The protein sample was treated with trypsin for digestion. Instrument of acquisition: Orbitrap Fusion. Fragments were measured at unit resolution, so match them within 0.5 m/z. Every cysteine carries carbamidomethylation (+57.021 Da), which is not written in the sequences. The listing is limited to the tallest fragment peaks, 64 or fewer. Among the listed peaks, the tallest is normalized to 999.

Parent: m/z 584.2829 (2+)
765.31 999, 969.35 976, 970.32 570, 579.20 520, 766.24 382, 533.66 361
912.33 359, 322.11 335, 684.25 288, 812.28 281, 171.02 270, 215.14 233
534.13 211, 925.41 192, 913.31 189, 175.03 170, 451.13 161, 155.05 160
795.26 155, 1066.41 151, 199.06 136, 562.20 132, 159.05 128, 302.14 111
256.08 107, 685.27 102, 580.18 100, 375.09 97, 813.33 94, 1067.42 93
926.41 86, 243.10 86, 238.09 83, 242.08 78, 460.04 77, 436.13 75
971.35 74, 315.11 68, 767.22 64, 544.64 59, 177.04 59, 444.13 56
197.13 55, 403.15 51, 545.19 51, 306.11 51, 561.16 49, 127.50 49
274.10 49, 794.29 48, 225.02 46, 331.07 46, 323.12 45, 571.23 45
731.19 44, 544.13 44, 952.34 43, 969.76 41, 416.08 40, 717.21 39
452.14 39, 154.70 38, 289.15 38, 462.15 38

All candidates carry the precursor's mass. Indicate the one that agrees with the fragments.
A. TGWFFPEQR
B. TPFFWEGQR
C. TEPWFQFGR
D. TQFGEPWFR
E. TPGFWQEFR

Option E. Matching b and y ions: 4 for A, 5 for B, 3 for C, 4 for D and 13 for E.

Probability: 99%
Peak labels:
* 175.03 = y_1
* 322.11 = y_2
* 451.13 = y_3
* 579.20 = y_4
* 765.31 = y_5
* 912.33 = y_6
* 969.35 = y_7
* 1066.41 = y_8
* 533.66 = y_8++
* 199.06 = b_2
* 256.08 = b_3
* 403.15 = b_4
* 717.21 = b_6
* 562.20 = y_4-NH3
* 952.34 = y_7-NH3
* 238.09 = b_3-H2O
* 571.23 = b_5-H2O
* 171.02 = a_2
* 375.09 = a_4
* 159.05 = imm. W
* 452.14 = y_3 iso1
* 580.18 = y_4 iso1
* 766.24 = y_5 iso1
* 913.31 = y_6 iso1
* 1067.42 = y_8 iso1